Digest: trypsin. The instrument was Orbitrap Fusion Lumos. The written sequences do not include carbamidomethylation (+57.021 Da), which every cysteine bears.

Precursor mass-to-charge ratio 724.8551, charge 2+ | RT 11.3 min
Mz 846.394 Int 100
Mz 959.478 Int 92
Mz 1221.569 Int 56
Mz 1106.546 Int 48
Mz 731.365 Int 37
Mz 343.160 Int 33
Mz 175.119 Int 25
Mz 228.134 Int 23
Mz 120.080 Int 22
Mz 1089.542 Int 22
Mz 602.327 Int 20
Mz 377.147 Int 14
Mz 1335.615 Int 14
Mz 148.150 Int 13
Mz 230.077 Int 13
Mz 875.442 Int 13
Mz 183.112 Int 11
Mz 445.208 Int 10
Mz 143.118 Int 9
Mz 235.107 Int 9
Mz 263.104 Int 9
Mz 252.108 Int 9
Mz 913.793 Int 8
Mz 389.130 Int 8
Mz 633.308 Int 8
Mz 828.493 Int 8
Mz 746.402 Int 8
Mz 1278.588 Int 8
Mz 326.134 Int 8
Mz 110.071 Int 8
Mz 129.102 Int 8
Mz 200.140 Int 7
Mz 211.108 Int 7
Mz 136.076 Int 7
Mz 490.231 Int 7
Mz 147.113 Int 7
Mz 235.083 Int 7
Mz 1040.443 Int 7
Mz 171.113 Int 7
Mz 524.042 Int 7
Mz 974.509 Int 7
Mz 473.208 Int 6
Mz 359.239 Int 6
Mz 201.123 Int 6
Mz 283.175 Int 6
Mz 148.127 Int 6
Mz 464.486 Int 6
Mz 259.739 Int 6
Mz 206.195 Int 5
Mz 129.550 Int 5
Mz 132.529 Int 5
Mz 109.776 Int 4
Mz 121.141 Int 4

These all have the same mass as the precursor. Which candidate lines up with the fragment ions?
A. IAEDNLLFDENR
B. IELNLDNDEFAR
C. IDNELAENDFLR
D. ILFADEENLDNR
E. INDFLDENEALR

It's E: INDFLDENEALR. Number of matched b and y ions: 2 for A, 3 for B, 4 for C, 3 for D and 12 for E.

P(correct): 0.99
Fragment annotation:
- imm(F), 120.080
- y1+, 175.119
- a2+, 200.140
- b2-NH3+, 211.108
- b2+, 228.134
- internal ND, 230.077
- internal DF-CO, 235.107
- internal DF, 263.104
- b3-NH3+, 326.134
- b3+, 343.160
- y3+, 359.239
- internal NDF, 377.147
- b4+, 490.231
- y5+, 602.327
- y6+, 731.365
- y7+, 846.394
- y8+, 959.478
- y9+, 1106.546
- y10+, 1221.569
- y11+, 1335.615